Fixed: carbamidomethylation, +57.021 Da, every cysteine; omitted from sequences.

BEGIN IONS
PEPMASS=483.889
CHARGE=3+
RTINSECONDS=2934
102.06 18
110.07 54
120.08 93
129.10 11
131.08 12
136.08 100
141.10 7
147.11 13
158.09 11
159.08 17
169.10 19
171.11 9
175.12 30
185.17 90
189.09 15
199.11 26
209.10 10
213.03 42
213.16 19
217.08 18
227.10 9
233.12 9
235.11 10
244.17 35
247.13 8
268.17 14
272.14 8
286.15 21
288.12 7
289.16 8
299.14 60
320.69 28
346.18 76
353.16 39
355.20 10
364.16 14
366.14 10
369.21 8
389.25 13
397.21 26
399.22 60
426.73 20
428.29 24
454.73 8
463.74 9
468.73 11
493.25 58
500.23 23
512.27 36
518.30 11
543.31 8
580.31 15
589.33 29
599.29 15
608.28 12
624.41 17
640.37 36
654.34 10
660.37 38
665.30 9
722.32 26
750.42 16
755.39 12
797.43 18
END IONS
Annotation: 102.06 = imm(E) | 110.07 = imm(H) | 120.08 = imm(F) | 158.09 = y1-NH3 | 175.12 = y1 | 247.13 = y4++ | 272.14 = y2-NH3 | 289.16 = y2 | 346.18 = y3 | 353.16 = b3 | 493.25 = y4 | 500.23 = b4 | 599.29 = b5 | 608.28 = y5 | 665.30 = y6 | 722.32 = y7
Proposed sequence: TNHFVEGGDFGNR (prob. 99%)
PTMs: none
Intensity explained: 31%
Protein match: Large ribosomal subunit protein uL30 (rpl-7, O01802)

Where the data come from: Organisms in this study: Caenorhabditis elegans and Homo sapiens. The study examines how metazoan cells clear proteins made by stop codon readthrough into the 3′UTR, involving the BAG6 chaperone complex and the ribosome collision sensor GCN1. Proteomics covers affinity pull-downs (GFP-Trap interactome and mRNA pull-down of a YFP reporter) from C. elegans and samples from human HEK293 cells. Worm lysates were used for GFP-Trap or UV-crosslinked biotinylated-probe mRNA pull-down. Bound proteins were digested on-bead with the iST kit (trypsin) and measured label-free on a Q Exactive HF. Proteolysis: trypsin. Spectra were recorded on Q Exactive HF using HCD fragmentation.